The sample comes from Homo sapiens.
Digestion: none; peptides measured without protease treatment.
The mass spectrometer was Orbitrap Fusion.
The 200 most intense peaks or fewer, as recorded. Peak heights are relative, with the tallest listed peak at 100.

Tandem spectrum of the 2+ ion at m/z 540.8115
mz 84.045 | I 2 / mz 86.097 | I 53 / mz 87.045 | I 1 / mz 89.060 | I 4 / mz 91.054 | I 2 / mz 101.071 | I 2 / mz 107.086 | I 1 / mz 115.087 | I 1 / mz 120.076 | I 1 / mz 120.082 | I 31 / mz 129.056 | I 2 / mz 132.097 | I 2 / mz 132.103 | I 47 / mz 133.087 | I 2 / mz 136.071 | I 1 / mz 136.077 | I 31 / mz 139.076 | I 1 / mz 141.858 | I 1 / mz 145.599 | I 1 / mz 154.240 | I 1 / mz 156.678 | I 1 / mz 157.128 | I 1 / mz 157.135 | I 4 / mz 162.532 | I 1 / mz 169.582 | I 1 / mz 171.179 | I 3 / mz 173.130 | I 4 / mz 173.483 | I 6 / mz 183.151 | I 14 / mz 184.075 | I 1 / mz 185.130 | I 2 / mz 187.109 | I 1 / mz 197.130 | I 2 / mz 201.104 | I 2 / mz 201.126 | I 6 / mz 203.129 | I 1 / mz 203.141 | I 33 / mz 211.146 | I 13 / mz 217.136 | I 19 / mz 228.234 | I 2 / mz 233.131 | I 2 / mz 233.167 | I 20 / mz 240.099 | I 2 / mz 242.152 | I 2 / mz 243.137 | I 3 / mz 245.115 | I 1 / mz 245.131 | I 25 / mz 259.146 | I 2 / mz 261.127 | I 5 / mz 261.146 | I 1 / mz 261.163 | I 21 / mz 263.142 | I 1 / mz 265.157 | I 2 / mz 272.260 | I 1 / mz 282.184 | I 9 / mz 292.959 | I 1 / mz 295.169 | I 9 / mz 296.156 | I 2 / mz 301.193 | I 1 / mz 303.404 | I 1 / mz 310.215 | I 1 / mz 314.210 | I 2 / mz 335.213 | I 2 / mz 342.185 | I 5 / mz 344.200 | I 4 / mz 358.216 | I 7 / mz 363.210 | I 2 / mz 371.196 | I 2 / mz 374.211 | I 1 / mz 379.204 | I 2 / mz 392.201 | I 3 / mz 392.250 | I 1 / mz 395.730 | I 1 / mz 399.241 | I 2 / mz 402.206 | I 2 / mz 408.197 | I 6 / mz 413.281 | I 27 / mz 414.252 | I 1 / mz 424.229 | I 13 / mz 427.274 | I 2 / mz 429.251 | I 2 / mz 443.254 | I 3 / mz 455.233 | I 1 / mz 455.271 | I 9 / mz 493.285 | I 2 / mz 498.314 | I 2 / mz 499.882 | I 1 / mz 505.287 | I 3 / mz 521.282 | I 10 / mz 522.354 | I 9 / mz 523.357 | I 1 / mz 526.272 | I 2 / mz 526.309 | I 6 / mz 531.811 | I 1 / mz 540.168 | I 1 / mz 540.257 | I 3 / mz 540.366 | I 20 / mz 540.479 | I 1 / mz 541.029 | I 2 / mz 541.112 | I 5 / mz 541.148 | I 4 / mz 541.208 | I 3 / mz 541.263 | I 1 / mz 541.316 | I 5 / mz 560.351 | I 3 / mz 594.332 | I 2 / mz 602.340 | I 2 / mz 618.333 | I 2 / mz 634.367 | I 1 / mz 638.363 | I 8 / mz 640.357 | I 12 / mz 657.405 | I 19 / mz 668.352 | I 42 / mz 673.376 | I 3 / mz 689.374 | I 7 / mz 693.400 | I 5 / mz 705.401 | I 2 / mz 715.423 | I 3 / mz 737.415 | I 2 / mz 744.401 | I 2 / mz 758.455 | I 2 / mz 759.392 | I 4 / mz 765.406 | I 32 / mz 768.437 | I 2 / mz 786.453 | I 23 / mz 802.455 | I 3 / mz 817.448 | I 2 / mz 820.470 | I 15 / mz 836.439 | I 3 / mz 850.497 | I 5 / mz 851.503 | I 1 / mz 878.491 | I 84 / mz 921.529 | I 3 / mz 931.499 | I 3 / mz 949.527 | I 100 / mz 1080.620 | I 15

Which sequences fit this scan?
FLYPFPLAL
Certainty: 99%

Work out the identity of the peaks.
imm(L/I) = 86.097 | imm(F) = 120.082 | y1 = 132.103 | imm(Y) = 136.077 | int PL-CO = 183.151 | y2-H2O = 185.130 | y2 = 203.141 | int PL = 211.146 | int PF-CO = 217.136 | int YP-CO = 233.131 | a2 = 233.167 | int PF = 245.131 | int YP = 261.127 | b2 = 261.163 | int PLA = 282.184 | int PFP = 342.185 | int FPL = 358.216 | int LYP = 374.211 | int YPF = 408.197 | y4 = 413.281 | b3 = 424.229 | int FPLA = 429.251 | int PFPL = 455.271 | a4 = 493.285 | b4 = 521.282 | int PFPLA = 526.309 | precursor-H2O++ = 531.811 | y5 = 560.351 | a5 = 640.357 | y6 = 657.405 | b5 = 668.352 | a6 = 737.415 | b6 = 765.406 | y7 = 820.470 | a7 = 850.497 | a7 isotope = 851.503 | b7 = 878.491 | a8 = 921.529 | b8 = 949.527 | precursor = 1080.620

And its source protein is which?
Transmembrane protein 41B (TMEM41B, Q5BJD5), residues 141 to 149.

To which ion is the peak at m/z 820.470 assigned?
The ion y7 gives the peak at m/z 820.470; it corresponds to the last 7 residues (YPFPLAL), charge 1+.

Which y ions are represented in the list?
y1, y2, y4, y5, y6 and y7.